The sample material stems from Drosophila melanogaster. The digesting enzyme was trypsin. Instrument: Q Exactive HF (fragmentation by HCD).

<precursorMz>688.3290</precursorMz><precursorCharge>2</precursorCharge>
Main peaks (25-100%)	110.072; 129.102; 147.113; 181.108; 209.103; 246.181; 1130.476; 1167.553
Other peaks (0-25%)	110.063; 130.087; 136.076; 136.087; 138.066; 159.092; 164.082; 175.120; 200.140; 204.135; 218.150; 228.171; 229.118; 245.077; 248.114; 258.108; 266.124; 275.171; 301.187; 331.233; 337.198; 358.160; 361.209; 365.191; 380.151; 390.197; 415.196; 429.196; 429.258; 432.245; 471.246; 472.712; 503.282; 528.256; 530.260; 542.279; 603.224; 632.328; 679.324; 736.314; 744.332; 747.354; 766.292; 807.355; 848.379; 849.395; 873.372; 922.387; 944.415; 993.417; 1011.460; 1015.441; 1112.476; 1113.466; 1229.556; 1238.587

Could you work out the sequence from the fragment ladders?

The uncharged mass of the precursor at m/z 688.3290 (2+) is 1374.643 Da.

The y series goes from the C-terminus, and its starting value is water plus a proton (19.018):
y1 147.113: +128.095 = K
y2 246.181: +99.068 = V
y3 361.209: +115.028 = D
y4 432.245: +71.036 = A
y5 503.282: +71.037 = A
y6 632.328: +129.046 = E
y7 747.354: +115.026 = D
y9 1011.460: +264.106 = possibly T + Y (order not shown)
y(n) 1167.553: +156.093 = possibly R, or G + V (order not shown)
y(n) 1238.587: +71.034 = A
From the last y ion to the intact peptide (MH+): 137.06 = H

With a proton (1.007) as the starting point, the b ladder from the N-terminus reads:
b2 209.103: +208.096 = possibly A + H (order not shown)
b3 266.124: +57.021 = G
b4 365.191: +99.067 = V
b5 528.256: +163.065 = Y
b7 744.332: +216.076 = possibly D + T, or E + S (order not shown)
b8 873.372: +129.040 = E
b9 944.415: +71.043 = A
b10 1015.441: +71.026 = A
b11 1130.476: +115.035 = D
b12 1229.556: +99.080 = V
MH+ minus water minus the last b ion: 128.08 = K

The complement of y 747.354 lies 101.05 from b 528.256: T

Result: HAGVYTDEAADVK, 1374.642 Da (calculated).

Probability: 99%
Ions assigned: 147.113 (y1), 246.181 (y2), 361.209 (y3), 432.245 (y4), 503.282 (y5), 632.328 (y6), 747.354 (y7), 1011.460 (y9), 1167.553 (y11), 1238.587 (y12), 209.103 (b2), 266.124 (b3), 365.191 (b4), 528.256 (b5), 744.332 (b7), 873.372 (b8), 944.415 (b9), 472.712 (b9^2), 1015.441 (b10), 1130.476 (b11), 1229.556 (b12), 129.102 (y1-H2O), 130.087 (y1-NH3), 228.171 (y2-H2O), 248.114 (b3-H2O), 1112.476 (b11-H2O), 181.108 (a2), 337.198 (a4), 679.324 (precursor-H2O^2), 245.077 (DE internal), 258.108 (AAD internal), 110.072 (Imm-H), 136.076 (Imm-Y)